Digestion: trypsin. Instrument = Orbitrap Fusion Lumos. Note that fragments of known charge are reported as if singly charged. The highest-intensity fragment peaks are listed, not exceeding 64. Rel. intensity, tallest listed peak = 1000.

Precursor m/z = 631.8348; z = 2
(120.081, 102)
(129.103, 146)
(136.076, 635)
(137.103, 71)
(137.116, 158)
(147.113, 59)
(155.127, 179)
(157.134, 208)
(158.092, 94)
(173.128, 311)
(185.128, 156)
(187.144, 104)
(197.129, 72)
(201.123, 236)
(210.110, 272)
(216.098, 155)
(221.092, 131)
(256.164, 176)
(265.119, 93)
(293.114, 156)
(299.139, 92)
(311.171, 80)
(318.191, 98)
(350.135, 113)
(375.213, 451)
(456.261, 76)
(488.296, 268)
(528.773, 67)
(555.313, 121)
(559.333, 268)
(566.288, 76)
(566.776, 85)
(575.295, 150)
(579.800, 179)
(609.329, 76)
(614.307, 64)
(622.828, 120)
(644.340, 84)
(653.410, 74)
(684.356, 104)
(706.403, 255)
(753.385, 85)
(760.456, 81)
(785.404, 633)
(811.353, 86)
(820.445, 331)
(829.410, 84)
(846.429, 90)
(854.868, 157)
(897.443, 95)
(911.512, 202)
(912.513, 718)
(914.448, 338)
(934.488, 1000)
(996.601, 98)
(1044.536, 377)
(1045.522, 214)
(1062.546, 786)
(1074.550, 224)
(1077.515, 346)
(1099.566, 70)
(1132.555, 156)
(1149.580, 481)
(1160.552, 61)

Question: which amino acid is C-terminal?
K, lysine.

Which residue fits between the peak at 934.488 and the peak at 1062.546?
The gap equals 128.058 and corresponds to glutamine (Q), which has a residue mass of 128.059.

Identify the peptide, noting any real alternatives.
{"LSQNNFALGYK[+8.0142]": "99%"}

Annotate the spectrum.
120.081: imm. F, 136.076: imm. Y, 137.116: y1-H2O, 155.127: y1, 157.134: int. AL-CO, 173.128: a2, 185.128: int. AL, 201.123: b2, 216.098: int. SQ, 221.092: int. GY, 311.171: b3-H2O, 318.191: y2, 375.213: y3, 488.296: y4, 559.333: y5, 566.288: y10-H2O^2, 566.776: y10-NH3^2, 575.295: y10^2, 622.828: p-H2O^2, 706.403: y6, 820.445: y7, 934.488: y8, 1045.522: y9-NH3, 1062.546: y9, 1132.555: y10-NH3, 1149.580: y10

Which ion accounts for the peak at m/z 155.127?
It is y1 at m/z 155.127: the last residue (K), charge 1+.

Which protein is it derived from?
Non-selective voltage-gated ion channel VDAC3 (VDAC3, Q9Y277), residues 164 to 174.

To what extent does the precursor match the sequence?
Expected m/z 631.8346; deviation +0.3 ppm.